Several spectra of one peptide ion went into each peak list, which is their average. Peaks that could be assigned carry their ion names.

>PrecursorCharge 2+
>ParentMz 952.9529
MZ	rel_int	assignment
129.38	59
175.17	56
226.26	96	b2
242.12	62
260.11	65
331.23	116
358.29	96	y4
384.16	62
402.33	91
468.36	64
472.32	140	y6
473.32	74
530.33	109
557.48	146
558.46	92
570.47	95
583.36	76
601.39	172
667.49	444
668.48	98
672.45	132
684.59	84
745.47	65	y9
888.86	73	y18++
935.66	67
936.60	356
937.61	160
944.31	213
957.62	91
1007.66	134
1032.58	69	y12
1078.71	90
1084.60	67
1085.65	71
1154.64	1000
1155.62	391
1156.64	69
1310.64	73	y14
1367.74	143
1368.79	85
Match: KPQLQYDASESADGGPGGK (highly likely)
PTMs: none | Molecular formula: C80H125N23O31 | Calculated monoisotopic mass: 1903.8912 Da | Cleavages seen: 7 of 18

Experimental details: The material is from Zea mays. Fragmented using HCD. Fragment masses are of low resolution, good to about 0.5 m/z.